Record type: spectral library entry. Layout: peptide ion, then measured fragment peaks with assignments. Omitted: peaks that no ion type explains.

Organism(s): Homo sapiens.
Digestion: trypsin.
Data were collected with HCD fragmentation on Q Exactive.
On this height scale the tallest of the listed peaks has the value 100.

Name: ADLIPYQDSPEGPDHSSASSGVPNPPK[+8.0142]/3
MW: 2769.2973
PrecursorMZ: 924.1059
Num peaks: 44
101.07 4 imm. Q
110.07 19 imm. H
129.10 12 internal GV-CO
136.08 14 imm. Y
137.12 14 y1-H2O
155.08 3 internal GP
155.13 10 y1
157.10 3 internal GV
159.08 2 a2
175.12 3 y3++
187.07 11 b2
212.10 12 internal PN
213.09 3 internal PD
227.10 3 internal PE
232.14 3 y4++
233.13 24 internal PY-CO
244.09 3 internal QD
252.18 19 y2
254.15 4 internal GVP
261.12 15 internal PY
272.16 15 a3
300.15 100 b3
331.22 3 y3-H2O
349.23 89 y3
385.24 12 a4
389.18 12 internal PYQ
413.24 3 b4
446.25 2 y4-NH3
496.20 2 internal PEGPD
504.21 10 internal PYQD
543.30 3 y5-NH3
560.33 40 y5
771.37 4 y16++
803.45 3 y8
884.42 11 y18++
890.47 3 y9
927.93 9 y19++
985.43 4 y20++
986.45 4 b9-NH3
1040.47 3 y21-H2O++
1048.54 4 y11
1135.59 7 y12
1171.03 3 y23-NH3++
1179.53 27 y23++
Est. probability: 99%

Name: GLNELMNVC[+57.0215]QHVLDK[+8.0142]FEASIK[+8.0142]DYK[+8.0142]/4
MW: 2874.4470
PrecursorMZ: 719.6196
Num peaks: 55
102.06 7 imm. E
104.05 18 imm. M
110.07 10 imm. H
120.08 11 imm. F
133.04 4 imm. C(cam)
136.08 34 imm. Y
137.12 46 y1-H2O
143.12 100 a2
155.13 20 y1
171.11 30 b2
186.12 14 internal NV-CO
214.12 3 internal NV
215.14 9 internal EL-CO
216.10 20 internal NE-CO
217.14 12 internal LM-CO
226.08 18 internal NE-H2O
228.13 5 internal LN
237.13 4 internal HV
243.13 5 internal EL
244.09 44 internal NE
245.13 5 internal LM
246.09 18 internal MN
251.10 7 internal DY-CO
279.10 15 internal DY
285.16 16 b3
289.10 5 internal C[+57.0215]Q
300.18 4 y2-H2O
318.19 62 y2
333.19 12 y5-NH3++
339.17 3 internal LNE-H2O
345.16 8 internal MNV
357.18 20 internal LNE
359.18 5 internal LMN
386.20 4 a4
397.17 7 b4-NH3
414.20 11 b4
426.15 5 internal C[+57.0215]QH
433.22 10 y3
525.22 7 internal VC[+57.0215]QH
569.33 7 y4
626.85 4 y10++
740.05 6 y18+++
769.45 7 y6
783.73 8 y19+++
840.48 12 y7
858.97 7 y14++
969.52 10 y8
994.50 4 y16-NH3++
1003.01 13 y16++
1052.54 5 y17++
1109.57 12 y18++
1116.59 8 y9
1175.09 7 y19++
1252.69 5 y10
1480.80 5 y12
Est. probability: 99%